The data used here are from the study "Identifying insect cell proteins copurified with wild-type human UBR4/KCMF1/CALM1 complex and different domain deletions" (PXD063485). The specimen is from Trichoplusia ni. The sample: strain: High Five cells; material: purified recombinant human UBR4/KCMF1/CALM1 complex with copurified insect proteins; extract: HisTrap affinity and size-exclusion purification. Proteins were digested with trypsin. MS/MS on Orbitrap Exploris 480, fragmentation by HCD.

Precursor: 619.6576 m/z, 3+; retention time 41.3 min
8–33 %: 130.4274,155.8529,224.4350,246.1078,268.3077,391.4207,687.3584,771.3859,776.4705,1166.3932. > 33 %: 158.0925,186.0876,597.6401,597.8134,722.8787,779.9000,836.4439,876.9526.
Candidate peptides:
1. NALNAELEAERQSRQK, very likely
Modified residues: none
Elemental formula: C75H129N27O28
Share of listed intensity explained: 59%
Cleavages seen: 4 of 15
Protein match: Unconventional myosin-Va isoform X1 (LOC113499869, A0A7E5W6V9)
Precursor neutral mass: 1855.951 Da
Peak assignments: 158.0925 -> a2 | 186.0876 -> b2 | 687.3584 -> y11^2+ | 722.8787 -> y12^2+ | 771.3859 -> y13-NH3^2+ | 779.9000 -> y13^2+ | 836.4439 -> y14^2+